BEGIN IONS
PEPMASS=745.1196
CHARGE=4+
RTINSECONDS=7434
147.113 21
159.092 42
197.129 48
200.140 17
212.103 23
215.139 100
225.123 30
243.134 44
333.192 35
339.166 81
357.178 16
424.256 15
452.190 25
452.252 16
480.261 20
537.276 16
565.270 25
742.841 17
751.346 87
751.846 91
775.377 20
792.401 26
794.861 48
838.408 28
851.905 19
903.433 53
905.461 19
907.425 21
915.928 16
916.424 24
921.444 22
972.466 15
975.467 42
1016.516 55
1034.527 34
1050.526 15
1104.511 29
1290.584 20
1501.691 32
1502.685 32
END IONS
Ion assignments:
y1 147.113
imm(W) 159.092
int PN 212.103
a2 215.139
b2-H2O 225.123
b2 243.134
y2 333.192
b3-H2O 339.166
b3 357.178
int ADHQ 452.190
b4-H2O 452.252
y3 480.261
y11-NH3(2+) 742.841
y11(2+) 751.346
y11(2+) iso1 751.846
b7-H2O 775.377
y12(2+) 794.861
y6 838.408
b8-H2O 903.433
y14(2+) 915.928
y14(2+) iso1 916.424
b8 921.444
y15(2+) 972.466
y7 975.467
b9-H2O 1016.516
b9 1034.527
y8 1104.511
y9 1290.584
y11 1501.691
y11 iso1 1502.685
Sequence: ELNLADHQIIELSPNWEHTQEFWK [secure, 99%]
Elemental formula: C136H197N35O41
Calculated mass: 2976.4406 Da
Intensity explained: 84%
From protein: 2-succinyl-5-enolpyruvyl-6-hydroxy-3-cyclohexene-1-carboxylate synthase (menD, Q6MHQ6)
Precursor neutral mass: 2976.449 Da
Residues whose order the peaks leave open: E1-L2, L4-Q8, E11-L12, P14-N15, T19-E21

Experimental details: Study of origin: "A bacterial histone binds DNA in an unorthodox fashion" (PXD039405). For digestion, trypsin was used. Frag. method: HCD.